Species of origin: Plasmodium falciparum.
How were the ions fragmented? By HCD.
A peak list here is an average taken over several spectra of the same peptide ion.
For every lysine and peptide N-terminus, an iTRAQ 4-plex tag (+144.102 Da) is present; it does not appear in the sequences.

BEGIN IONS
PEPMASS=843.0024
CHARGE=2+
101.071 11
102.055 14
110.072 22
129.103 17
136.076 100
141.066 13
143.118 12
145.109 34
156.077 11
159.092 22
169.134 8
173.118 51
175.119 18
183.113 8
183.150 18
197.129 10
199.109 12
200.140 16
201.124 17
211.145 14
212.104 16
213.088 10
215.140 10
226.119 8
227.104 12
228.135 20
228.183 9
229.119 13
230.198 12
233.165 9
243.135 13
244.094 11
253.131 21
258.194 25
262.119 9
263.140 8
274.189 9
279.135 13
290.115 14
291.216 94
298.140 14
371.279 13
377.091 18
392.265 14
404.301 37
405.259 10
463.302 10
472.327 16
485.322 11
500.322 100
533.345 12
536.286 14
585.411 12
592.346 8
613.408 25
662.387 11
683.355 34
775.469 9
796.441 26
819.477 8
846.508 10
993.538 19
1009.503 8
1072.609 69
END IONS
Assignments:
y1 +K	291.22
y2 +L	404.30
y3 +E	533.35
y4 +E	662.39
y5 +L	775.47
y6 +A	846.51
y8 +PE	1072.61
b1 +L	258.19
b2 +L	371.28
b3 +E	500.32
b4 +I	613.41
y1-NH3	274.19
a1	230.20
a3	472.33
a4	585.41
internal-PEA	298.14
immonium E	102.06
tag ion	145.11
Candidate sequences: {"LLEIPEALEELK": "99%"}
Molecular formula: C72[13C]6H133N15[15N]2O23
Theoretical neutral mass: 1683.9902 Da
Matched intensity: 41%